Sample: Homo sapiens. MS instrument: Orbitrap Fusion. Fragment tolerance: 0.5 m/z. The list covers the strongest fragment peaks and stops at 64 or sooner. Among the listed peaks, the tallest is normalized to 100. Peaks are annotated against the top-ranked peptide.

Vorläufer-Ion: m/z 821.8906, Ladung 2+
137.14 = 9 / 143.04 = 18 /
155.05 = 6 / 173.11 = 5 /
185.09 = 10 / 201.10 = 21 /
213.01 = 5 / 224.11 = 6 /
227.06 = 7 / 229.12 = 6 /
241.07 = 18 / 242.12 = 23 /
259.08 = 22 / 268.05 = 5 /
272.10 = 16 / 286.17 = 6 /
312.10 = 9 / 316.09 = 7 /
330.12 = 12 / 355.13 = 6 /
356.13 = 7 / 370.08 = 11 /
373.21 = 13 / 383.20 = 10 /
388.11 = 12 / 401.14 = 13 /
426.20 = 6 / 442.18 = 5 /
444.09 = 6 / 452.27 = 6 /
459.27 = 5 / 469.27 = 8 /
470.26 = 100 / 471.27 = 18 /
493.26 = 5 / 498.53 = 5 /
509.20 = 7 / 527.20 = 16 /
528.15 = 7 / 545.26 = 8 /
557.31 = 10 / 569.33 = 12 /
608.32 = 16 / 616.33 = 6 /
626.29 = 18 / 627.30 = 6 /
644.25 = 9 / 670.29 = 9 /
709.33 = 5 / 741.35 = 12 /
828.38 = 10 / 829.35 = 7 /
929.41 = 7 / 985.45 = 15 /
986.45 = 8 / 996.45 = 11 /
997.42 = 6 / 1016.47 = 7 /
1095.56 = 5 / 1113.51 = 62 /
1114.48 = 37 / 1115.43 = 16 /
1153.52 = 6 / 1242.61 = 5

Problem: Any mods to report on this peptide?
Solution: Yes. On the peptide: a heavy SILAC label on K16.

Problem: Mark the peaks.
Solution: 155.05 [y1 +K(+8.01)] | 242.12 [y2 +S] | 373.21 [y3 +M] | 470.26 [y4 +P] | 569.33 [y5 +V] | 670.29 [y6 +T] | 741.35 [y7 +A] | 828.38 [y8 +S] | 929.41 [y9 +T] | 1016.47 [y10 +S] | 1113.51 [y11 +P] | 557.31 [y11^2] | 143.04 [b2 +AA] | 272.10 [b3 +E] | 401.14 [b4 +E] | 137.14 [y1-H2O] | 224.11 [y2-H2O] | 355.13 [y3-H2O] | 356.13 [y3-NH3] | 452.27 [y4-H2O] | 1095.56 [y11-H2O] | 383.20 [b4-H2O] | 471.27 [y4 M+1] | 829.35 [y8 M+1] | 1114.48 [y11 M+1]

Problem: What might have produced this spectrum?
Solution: AAEEEPSTSATVPMSK(+8.01)
Estimated probability: 99%